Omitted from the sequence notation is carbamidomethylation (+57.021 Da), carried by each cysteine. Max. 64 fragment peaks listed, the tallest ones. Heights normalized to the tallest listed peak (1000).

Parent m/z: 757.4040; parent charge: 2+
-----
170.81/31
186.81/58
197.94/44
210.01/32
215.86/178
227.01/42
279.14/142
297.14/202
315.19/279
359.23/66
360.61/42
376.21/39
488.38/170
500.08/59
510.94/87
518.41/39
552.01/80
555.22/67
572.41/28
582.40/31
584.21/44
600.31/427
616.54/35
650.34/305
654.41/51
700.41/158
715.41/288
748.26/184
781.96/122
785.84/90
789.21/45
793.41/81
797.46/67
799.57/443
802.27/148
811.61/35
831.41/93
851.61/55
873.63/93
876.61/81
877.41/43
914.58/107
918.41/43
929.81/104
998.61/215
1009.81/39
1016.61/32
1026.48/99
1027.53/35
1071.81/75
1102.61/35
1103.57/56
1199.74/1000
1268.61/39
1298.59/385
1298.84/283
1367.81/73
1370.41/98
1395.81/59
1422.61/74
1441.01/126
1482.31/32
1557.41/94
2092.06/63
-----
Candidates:
  SKVPGMDVPDEVIK	almost certain, 99%
Mods: none
Molecular formula: C66H112N16O22S
Mass error: +5.1 ppm
Protein match: Methylenetetrahydrofolate reductase (dnm_036670, A0A975BLZ9)
Location: 234-247
Protein's organism: Desulfonema magnum
Residues the ladder does not order: S1-K2, G5-M6, P9-D10, V12-I13
Fragment annotation: b3-H2O at 297.14 | b3 at 315.19 | y3 at 359.23 | y4 at 488.38 | y10++ at 552.01 | a6 at 572.41 | b6-H2O at 582.40 | b6 at 600.31 | y6 at 700.41 | b7 at 715.41 | prec-H2O++ at 748.26 | b8-NH3 at 797.46 | y7 at 799.57 | y8 at 914.58 | a10 at 998.61 | b10 at 1026.48 | y10 at 1102.61 | y11 at 1199.74 | y12 at 1298.59 | b13 at 1367.81

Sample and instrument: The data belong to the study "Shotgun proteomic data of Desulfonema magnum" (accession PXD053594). The biological source of the sample is Desulfonema magnum str. Montpellier. The study asks how the sulfate-reducing Desulfobacteraceae family achieves its broad substrate range, using proteogenomics of six representative species grown on many substrates. This dataset holds shotgun proteomes of Desulfonema magnum cells grown with different single organic substrates (aliphatic acids and aromatic compounds), one run per substrate here. Sample conditions: material: cells; medium: 4-hydroxybenzoate; extract: whole-cell lysate, in-solution tryptic digest (shotgun). Digest: trypsin. Spectra were acquired on Bruker Daltonics amaZon series. Fragment tolerance: 0.5 m/z.